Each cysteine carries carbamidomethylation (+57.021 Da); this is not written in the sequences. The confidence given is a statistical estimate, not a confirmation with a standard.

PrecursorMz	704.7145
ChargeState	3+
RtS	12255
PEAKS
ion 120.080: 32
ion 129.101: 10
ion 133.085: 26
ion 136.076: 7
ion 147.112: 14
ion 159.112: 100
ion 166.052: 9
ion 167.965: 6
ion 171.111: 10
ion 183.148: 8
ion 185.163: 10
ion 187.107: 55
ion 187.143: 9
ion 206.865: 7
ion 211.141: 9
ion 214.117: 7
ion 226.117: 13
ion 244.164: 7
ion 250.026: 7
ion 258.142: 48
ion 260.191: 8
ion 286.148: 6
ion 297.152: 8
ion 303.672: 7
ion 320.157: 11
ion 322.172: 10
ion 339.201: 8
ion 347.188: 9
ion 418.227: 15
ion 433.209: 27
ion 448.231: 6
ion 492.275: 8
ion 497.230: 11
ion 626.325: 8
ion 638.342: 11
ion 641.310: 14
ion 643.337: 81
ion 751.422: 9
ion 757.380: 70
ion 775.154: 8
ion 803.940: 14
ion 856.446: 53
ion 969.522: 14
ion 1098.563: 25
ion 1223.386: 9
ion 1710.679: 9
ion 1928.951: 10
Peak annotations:
159.112  a(2)
643.337  y(6)
757.380  y(7)
187.107  b(2)
856.446  y(8)
258.142  b(3)
120.080  imm(F)
1098.563  y(10)
418.227  y(4)
147.112  y(1)
969.522  y(9)
803.940  y(15)^2
226.117  PQ internal
638.342  PLQGLE internal
497.230  PQAAE internal
320.157  AFT internal
129.101  y(1)-H2O
171.111  VA internal
322.172  y(6)^2
211.141  PL internal
347.188  y(3)
626.325  y(12)-NH3^2
297.152  PQA internal
339.201  PLQ internal
183.148  PL-CO internal
214.117  VN internal
Top candidate: SVAFTPLQGLEIVNPQAAEK (near certain)
Modified residues: none
Calculated mass: 2111.1263 Da
Cleavages seen: 11 of 19
From protein: U4/U6 small nuclear ribonucleoprotein Prp31 (PRPF31, Q8WWY3)
Protein positions: 451-470
Taxon: Homo sapiens
Observed mass: 2111.122 Da

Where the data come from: Species of origin: Homo sapiens. The sample: material: colorectal tissue, microdissected cells (FFPE); clinical group: adenoma. Precursors were fragmented using HCD.